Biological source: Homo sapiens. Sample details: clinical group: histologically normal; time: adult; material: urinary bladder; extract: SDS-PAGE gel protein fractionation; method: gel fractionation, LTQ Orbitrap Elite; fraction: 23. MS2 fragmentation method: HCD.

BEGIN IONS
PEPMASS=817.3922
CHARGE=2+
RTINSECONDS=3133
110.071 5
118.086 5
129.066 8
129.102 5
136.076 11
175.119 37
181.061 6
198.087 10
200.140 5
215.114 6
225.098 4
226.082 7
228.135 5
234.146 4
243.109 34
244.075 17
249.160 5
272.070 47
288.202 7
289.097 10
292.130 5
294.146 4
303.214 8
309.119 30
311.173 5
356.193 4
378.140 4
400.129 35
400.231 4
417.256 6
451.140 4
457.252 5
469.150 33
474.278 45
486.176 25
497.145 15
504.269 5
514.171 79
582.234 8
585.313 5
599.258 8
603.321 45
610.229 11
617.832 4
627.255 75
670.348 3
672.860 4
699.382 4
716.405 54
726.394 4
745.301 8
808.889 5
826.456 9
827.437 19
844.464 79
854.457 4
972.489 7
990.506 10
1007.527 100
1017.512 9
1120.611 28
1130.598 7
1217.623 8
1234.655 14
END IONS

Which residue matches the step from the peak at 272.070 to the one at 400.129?
The interval measures 128.059 and matches glutamine (Q), residue mass 128.059.

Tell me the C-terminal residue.
R (arginine).

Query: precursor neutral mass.
Neutral mass: 1632.770 Da; formula: (m/z − 1.00728) × 2.

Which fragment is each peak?
175.119 is y1 +R, 303.214 is y2 +K, 417.256 is y3 +N, 474.278 is y4 +G, 603.321 is y5 +E, 716.405 is y6 +L, 844.464 is y7 +Q, 1007.527 is y8 +Y, 504.269 is y8²⁺, 1120.611 is y9 +L, 1234.655 is y10 +N, 617.832 is y10²⁺, 272.070 is b2 +[Gln->pyro-Glu]-QC[Carbamidomethyl], 400.129 is b3 +Q, 514.171 is b4 +N, 627.255 is b5 +L, 400.231 is y3-NH3, 457.252 is y4-NH3, 585.313 is y5-H2O, 699.382 is y6-NH3, 826.456 is y7-H2O, 827.437 is y7-NH3, 990.506 is y8-NH3, 1217.623 is y10-NH3, 672.860 is y11-H2O²⁺, 497.145 is b4-NH3, 610.229 is b5-NH3, 244.075 is a2, 486.176 is a4, 599.258 is a5, 200.140 is int NL-CO, 215.114 is int QN-CO, 228.135 is int NL, 243.109 is int QN, 289.097 is int C[Carbamidomethyl]Q, 292.130 is int YQ, 356.193 is int QNL, 136.076 is Imm-Y

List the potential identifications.
[Gln->pyro-Glu]-QC[Carbamidomethyl]QNLYQLEGNKR (almost certain, 99%)

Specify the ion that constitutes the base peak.
m/z 1007.527, ion y8, the last 8 residues (YQLEGNKR), charge 1+.

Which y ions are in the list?
y1, y2, y3, y4, y5, y6, y7, y8, y9 and y10.

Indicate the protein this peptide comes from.
Complement factor H-related protein 1 (CFHR1, Q03591), residues 236 to 248 (other genes whose proteins hold it: 1).